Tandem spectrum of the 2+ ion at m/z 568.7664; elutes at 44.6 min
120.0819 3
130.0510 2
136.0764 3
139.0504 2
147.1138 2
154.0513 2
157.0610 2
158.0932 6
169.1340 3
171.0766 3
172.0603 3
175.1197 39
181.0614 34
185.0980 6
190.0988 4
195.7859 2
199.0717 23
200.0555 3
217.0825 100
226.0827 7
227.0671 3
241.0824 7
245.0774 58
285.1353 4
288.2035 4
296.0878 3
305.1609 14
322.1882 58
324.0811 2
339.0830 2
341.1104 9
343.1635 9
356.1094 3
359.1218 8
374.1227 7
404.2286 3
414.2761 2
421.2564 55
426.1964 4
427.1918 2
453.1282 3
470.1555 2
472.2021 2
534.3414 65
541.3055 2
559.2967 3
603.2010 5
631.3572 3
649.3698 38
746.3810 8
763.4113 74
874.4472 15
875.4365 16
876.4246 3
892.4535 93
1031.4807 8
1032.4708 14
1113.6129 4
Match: DEENDLVFR
P(correct): 0.99
Molecular formula: C48H73N13O19 | Theoretical neutral mass: 1135.5146 Da | Explained intensity: 80% | Cleavages seen: 7 of 8 | Protein: Carbon-nitrogen hydrolase family protein (BruAb1_1854, Q57B17) | Precursor neutral mass: 1135.518 Da | Residues the ladder does not order: D1-E2
Ions assigned:
a2	217.0825
y7	892.4535
y6	763.4113
y4	534.3414
b2	245.0774
y2	322.1882
y3	421.2564
y1	175.1197
y5	649.3698
y7-NH3	875.4365
y7-H2O	874.4472
y2-NH3	305.1609
int(NDL)	343.1635
int(END-H2O)	341.1104
y6-NH3	746.3810
int(END)	359.1218
b3	374.1227
y1-NH3	158.0932
b2-H2O	227.0671
b3-H2O	356.1094
y3-NH3	404.2286
imm(F)	120.0819
y5-H2O	631.3572
b4-H2O	470.1555
int(ENDL)	472.2021

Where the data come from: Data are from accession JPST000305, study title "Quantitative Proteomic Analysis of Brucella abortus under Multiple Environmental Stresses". organism=Brucella abortus. The sample: strain: 104-M; material: cells. Digested with trypsin. The instrument was Q Exactive.